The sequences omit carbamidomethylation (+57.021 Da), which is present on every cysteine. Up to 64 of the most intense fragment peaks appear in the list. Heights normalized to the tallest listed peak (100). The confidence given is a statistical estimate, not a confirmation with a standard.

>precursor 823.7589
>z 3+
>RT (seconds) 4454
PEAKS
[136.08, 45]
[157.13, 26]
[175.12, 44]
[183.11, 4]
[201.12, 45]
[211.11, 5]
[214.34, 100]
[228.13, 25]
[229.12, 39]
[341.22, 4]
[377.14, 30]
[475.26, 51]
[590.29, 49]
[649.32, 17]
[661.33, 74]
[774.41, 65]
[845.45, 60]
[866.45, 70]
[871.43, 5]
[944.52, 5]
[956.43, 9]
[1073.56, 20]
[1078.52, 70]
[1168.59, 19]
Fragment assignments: 175.12 (y1), 201.12 (a2), 211.11 (b2-18), 229.12 (b2), 475.26 (y5), 590.29 (y6), 649.32 (b12^2), 661.33 (y7), 774.41 (y8), 845.45 (y9), 871.43 (b8), 944.52 (y10), 1073.56 (y11), 1168.59 (b11)
Peptide candidates:
- EVLDSRGNPTVEVEVALADGSVGR, probability 0.99
Modified residues: none | Monoisotopic mass: 2468.2507 Da | Precursor mass error: +1.7 ppm | Cleavages seen: 12 of 23 | Precursor neutral mass: 2468.255 Da | Residues whose order the peaks leave open: E1-V2, L3-N8, P9-V11, G20-G23

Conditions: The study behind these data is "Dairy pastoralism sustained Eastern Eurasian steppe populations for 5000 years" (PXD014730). Dental calculus demineralized, proteins extracted with a modified SP3 protocol, digested and analysed by LC-MS/MS on a Thermo Q Exactive. Experimental condition: organism: Homo sapiens (ancient); material: dental calculus; extract: demineralized, SP3 protein extraction. The digestion used trypsin. Which instrument? Q Exactive.